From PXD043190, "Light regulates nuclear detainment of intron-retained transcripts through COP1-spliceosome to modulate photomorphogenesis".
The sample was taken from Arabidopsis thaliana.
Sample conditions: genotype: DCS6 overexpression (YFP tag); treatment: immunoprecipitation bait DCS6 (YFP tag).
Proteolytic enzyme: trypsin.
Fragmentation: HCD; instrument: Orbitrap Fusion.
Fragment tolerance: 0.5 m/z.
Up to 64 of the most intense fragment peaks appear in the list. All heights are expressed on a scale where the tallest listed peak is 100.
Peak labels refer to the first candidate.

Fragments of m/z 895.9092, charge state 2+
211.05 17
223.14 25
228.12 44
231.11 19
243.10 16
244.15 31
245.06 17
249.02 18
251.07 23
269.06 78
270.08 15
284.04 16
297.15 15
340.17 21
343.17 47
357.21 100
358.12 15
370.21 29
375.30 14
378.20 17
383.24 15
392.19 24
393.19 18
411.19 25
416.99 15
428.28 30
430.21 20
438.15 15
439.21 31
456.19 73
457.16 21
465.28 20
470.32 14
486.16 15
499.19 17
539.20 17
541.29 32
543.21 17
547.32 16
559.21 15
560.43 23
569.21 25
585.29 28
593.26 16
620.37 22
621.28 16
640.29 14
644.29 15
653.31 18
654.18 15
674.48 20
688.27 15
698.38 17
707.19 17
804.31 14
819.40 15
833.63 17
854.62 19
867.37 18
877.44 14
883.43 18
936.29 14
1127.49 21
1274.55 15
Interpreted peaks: 211.05 (b(2)-NH3); 228.12 (b(2)); 251.07 (y(2)-H2O); 269.06 (y(2)); 340.17 (b(3)-NH3); 357.21 (b(3)); 358.12 (b(3) isotope); 370.21 (y(3)); 428.28 (a(4)); 438.15 (b(4)-H2O); 439.21 (b(4)-NH3); 456.19 (b(4)); 457.16 (b(4) isotope); 499.19 (y(4)-H2O); 541.29 (a(5)); 569.21 (b(5)); 698.38 (b(6)); 883.43 (b(8)); 1127.49 (b(10)); 1274.55 (b(11))
Proposed peptide: LNEVLEGQDEFFTSY
Conf.: 99%
PTMs: none
Formula: C81H115N17O29
Calculated monoisotopic mass: 1789.8047 Da
Precursor mass error: -0.5 ppm
Share of listed intensity explained: 44%
Backbone bonds with an ion: 10 of 14
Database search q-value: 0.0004
Neutral mass: 1789.804 Da